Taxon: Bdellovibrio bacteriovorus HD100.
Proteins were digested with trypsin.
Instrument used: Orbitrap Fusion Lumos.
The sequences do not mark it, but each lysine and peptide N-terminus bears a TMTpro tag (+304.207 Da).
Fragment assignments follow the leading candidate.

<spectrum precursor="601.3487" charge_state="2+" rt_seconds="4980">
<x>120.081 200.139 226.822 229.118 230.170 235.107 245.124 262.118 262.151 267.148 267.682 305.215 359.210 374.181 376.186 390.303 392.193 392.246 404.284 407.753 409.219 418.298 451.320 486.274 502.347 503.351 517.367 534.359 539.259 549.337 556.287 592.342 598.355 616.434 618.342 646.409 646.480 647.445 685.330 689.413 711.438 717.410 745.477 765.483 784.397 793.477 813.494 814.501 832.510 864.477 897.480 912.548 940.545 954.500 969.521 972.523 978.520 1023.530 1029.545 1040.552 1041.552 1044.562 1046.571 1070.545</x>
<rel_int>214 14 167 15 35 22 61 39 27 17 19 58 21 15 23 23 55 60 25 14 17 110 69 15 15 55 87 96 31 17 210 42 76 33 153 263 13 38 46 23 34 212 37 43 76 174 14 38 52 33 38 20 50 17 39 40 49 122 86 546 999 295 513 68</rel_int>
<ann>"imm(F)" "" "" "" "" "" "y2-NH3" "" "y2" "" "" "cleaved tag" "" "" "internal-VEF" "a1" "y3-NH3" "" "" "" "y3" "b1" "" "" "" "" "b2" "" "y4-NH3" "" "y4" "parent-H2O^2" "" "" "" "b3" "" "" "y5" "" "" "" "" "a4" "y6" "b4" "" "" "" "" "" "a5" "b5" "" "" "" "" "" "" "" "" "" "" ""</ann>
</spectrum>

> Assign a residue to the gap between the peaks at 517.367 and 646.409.
With a residue mass of 129.043, glutamate (E) matches the gap of 129.042.

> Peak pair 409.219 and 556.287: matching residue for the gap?
Observed difference: 147.068. Matching residue: phenylalanine (F). Residue mass: 147.068.

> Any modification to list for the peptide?
Negative.

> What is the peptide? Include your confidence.
LVEFFSR (prob. 0.99)
Likely also present: SPEVFNLIM[Oxidation]K (3+), giving 451.32: y1, 598.36: y2, 618.34: b3, 711.44: y3, 717.41: b4, 864.48: b5, 978.52: b6